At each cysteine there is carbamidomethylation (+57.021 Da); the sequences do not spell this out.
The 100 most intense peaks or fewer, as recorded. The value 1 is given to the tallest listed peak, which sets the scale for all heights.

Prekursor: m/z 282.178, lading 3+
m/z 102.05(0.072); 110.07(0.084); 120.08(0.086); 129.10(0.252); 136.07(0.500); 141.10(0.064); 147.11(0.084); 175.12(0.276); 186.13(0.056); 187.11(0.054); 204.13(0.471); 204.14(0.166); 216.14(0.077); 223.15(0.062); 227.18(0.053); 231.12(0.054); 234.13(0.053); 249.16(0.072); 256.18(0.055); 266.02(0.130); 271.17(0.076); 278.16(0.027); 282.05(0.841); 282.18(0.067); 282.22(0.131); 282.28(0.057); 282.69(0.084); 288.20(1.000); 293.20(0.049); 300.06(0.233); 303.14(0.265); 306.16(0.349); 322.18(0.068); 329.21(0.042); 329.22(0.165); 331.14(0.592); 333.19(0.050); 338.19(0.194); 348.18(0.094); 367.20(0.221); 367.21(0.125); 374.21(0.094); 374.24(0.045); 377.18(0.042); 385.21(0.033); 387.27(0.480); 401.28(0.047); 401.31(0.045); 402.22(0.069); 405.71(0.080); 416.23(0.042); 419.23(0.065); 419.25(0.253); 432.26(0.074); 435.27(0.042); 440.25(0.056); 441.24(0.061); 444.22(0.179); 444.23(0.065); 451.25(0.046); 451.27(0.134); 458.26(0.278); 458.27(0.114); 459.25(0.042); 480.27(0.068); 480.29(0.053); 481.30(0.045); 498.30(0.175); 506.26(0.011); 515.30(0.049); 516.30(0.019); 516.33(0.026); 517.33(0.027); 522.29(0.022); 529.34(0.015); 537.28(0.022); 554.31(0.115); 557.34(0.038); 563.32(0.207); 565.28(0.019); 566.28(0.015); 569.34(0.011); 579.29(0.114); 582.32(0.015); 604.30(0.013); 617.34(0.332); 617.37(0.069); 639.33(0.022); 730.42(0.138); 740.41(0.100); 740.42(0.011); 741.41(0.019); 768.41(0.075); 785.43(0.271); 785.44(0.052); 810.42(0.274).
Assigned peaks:
175.12 → y1 +R
288.20 → y2 +L
387.27 → y3 +V
216.14 → b2 +KS
329.22 → b3 +L
458.26 → b4 +E
557.34 → b5 +V
271.17 → y2-NH3
498.30 → y4-H2O
440.25 → b4-H2O
441.24 → b4-NH3
529.34 → a5
282.18 → p+++
102.05 → imm E
Proposed peptide: KSLEVLR
Posterior probability: 90%
Chemical formula: C37H69N11O11 | Share of listed intensity explained: 23% | Source protein: GLOBIN domain-containing protein (A0A0K0ECW9) | Protein's organism: Strongyloides stercoralis | Residues the ladder does not order: K1-S2

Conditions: The material is from Strongyloides stercoralis. Enzyme: trypsin. The mass spectrometer used for acquisition was TripleTOF 5600.